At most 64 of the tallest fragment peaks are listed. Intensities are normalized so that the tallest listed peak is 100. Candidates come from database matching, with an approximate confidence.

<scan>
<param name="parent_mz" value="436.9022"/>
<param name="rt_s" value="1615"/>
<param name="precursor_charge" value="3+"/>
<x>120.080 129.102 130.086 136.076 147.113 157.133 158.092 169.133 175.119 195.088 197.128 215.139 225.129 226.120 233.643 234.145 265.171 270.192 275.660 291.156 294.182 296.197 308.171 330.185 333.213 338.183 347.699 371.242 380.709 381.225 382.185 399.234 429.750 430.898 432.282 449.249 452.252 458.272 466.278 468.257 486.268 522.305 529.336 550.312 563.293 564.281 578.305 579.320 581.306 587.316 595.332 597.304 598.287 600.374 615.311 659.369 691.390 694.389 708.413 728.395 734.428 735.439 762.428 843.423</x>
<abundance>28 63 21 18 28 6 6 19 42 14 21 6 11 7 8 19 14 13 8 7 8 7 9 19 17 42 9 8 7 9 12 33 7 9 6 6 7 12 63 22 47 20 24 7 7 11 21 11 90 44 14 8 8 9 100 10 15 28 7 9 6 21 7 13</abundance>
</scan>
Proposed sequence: RLESELDKYR
Est. probability: 99%
PTMs: none | Calculated mass: 1307.6834 Da | Precursor mass error: +1.1 ppm | Share of listed intensity explained: 57%
Fragment annotation: 175.119 y1; 338.183 y2; 466.278 y3; 233.643 y3(2+); 581.306 y4; 291.156 y4(2+); 694.389 y5; 347.699 y5(2+); 270.192 b2; 399.234 b3; 486.268 b4; 615.311 b5; 728.395 b6; 843.423 b7; 158.092 y1-NH3; 449.249 y3-NH3; 225.129 y3-NH3(2+); 563.293 y4-H2O; 564.281 y4-NH3; 381.225 b3-H2O; 468.257 b4-H2O; 597.304 b5-H2O; 598.287 b5-NH3; 371.242 a3; 458.272 a4; 587.316 a5; 430.898 precursor-H2O(3+); 136.076 imm. Y

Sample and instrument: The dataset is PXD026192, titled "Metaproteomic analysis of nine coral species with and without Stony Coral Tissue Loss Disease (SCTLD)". Sample details: organism: Dichocoenia stokesii; material: coral nubbin (tissue with skeleton). The proteins had been digested by trypsin. The instrument used was Orbitrap Fusion Lumos.